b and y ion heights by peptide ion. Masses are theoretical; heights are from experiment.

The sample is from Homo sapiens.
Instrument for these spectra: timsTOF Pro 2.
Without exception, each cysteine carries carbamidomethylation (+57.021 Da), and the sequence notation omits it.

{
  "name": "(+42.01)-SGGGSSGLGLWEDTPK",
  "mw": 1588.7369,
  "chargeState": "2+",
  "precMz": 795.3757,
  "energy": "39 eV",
  "x": [645.284,702.305,775.362,815.389,888.446,1346.659],
  "intensity": [37,100,31,65,31,16],
  "ann": ["b8","b9","y6","b10","y7","y13"]
}

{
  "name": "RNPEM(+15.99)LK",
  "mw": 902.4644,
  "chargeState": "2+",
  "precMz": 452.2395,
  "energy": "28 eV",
  "x": [271.151,407.232,497.247,633.328,644.282,747.371,757.366],
  "intensity": [100,64,40,55,96,58,40],
  "ann": ["b2","y3","b4","y5","b5","y6","b6"]
}

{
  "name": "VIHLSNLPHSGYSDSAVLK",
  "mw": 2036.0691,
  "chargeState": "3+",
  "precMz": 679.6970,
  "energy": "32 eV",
  "x": [350.219,359.265,430.302,437.761,463.303,506.290,517.334,549.806,582.288,630.815,632.361,659.849,664.378,687.357,719.393,744.378,760.878,777.462,787.894,804.394,839.913,844.436,882.457,889.447,912.966,939.478,945.989,1011.573,1026.510,1163.569,1260.622,1574.781],
  "intensity": [26,32,18,21,25,38,21,31,26,16,9,15,17,42,21,30,29,15,100,19,39,37,21,38,40,17,38,24,24,9,19,6],
  "ann": ["b3","y3","y4","b8++","b4","b9++","y5","b10++","y11++","y12++","y6","b12++","b6","y13++","y7","y14++","b14++","b7","y15++","b15++","b16++","y16++","y8","b17++","y17++","y9","b18++","b9","y10","y11","y12","y15"]
}

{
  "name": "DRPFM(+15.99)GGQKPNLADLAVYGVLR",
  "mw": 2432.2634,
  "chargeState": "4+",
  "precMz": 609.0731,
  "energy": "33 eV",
  "x": [360.660,387.271,444.293,607.356,622.796,679.338,706.425,772.370,777.335,777.462,857.486,864.430,905.393,913.965,1005.573,1033.488],
  "intensity": [15,53,33,69,100,56,63,42,57,89,56,60,44,70,54,36],
  "ann": ["b6++","y3","y4","y5","b11++","b12++","y6","b14++","b7","y7","y16++","b16++","b8","b17++","y9","b9"]
}

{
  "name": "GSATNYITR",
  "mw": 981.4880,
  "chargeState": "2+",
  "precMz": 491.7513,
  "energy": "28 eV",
  "x": [276.167,317.146,389.251,552.314,666.357,767.405,838.442],
  "intensity": [25,11,32,100,68,72,73],
  "ann": ["y2","b4","y3","y4","y5","y6","y7"]
}

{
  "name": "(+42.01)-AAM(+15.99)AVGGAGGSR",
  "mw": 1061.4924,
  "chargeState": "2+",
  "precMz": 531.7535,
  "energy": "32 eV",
  "x": [332.127,403.165,447.231,502.233,504.252,561.274,660.342,731.379],
  "intensity": [47,31,47,31,22,100,65,36],
  "ann": ["b3","b4","y5","b5","y6","y7","y8","y9"]
}

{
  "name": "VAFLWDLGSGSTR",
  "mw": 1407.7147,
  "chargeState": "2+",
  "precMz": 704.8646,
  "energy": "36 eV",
  "x": [276.167,318.181,363.199,420.220,431.265,507.252,564.274,617.345,677.358,732.372,792.385,845.456,902.477,978.464,1046.531,1091.548,1133.563,1238.616,1309.654],
  "intensity": [17,39,10,33,15,16,49,34,46,8,100,12,1,56,12,21,10,9,10],
  "ann": ["y2","b3","y3","y4","b4","y5","y6","b5","y7","b6","y8","b7","b8","y9","b10","y10","b11","y11","y12"]
}

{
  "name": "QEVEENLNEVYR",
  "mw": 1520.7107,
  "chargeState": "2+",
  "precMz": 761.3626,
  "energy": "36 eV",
  "x": [258.108,338.182,357.177,437.251,486.219,566.293,680.336,793.420,907.463,956.432,1036.506,1165.548,1264.617],
  "intensity": [56,94,100,75,41,43,67,51,69,57,48,46,72],
  "ann": ["b2","y2","b3","y3","b4","y4","y5","y6","y7","b8","y8","y9","y10"]
}

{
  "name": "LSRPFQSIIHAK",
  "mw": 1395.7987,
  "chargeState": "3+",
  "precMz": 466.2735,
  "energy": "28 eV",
  "x": [355.209,357.224,365.206,454.277,468.293,581.377,590.335,598.849,601.346,642.365,668.409,729.404,796.468,816.436,929.520,1040.589],
  "intensity": [73,50,30,40,72,35,46,100,91,60,43,33,99,48,34,53],
  "ann": ["y3","b3","b6++","b4","y4","y5","b10++","y10++","b5","y11++","y6","b6","y7","b7","b8","y9"]
}

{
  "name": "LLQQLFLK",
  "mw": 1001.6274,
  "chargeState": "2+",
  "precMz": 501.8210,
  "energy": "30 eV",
  "x": [355.234,407.265,520.349,596.377,648.408,743.445,776.466,889.551],
  "intensity": [38,46,53,62,93,46,100,56],
  "ann": ["b3","y3","y4","b5","y5","b6","y6","y7"]
}

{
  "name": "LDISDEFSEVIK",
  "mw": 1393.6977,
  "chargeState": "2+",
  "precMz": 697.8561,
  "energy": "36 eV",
  "x": [229.118,260.197,359.265,429.234,488.308,575.340,673.304,722.408,820.372,851.451,907.404,966.478,1036.447,1053.510,1135.515,1166.594,1281.621],
  "intensity": [45,35,52,24,46,67,26,36,23,29,26,66,33,100,13,19,20],
  "ann": ["b2","y2","y3","b4","y4","y5","b6","y6","b7","y7","b8","y8","b9","y9","b10","y10","y11"]
}

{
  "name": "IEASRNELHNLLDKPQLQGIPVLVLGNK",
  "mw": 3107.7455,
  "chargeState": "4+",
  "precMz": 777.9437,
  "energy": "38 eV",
  "x": [318.177,400.698,420.271,431.261,457.241,525.770,530.330,557.304,569.353,582.791,639.333,643.414,671.347,695.875,738.451,742.482,753.389,800.390,802.498,817.436,839.535,913.474,916.554,929.992,973.096,1009.640,1030.117,1050.533,1050.563,1079.074,1098.647,1135.616,1137.699,1233.677,1277.660,1290.219],
  "intensity": [68,62,55,76,89,100,53,40,50,61,50,45,37,66,47,38,35,59,52,36,71,45,26,43,40,18,51,31,26,31,34,39,32,10,22,46],
  "ann": ["y3","b7++","y8++","y4","b8++","b9++","y5","b5","y11++","b10++","b11++","y6","b6","b12++","y14++","y7","b13++","b7","y15++","b14++","y8","b8","y17++","b16++","y18++","y10","y19++","b9","b18++","b19++","y20++","b20++","y11","b22++","b11","b23++"]
}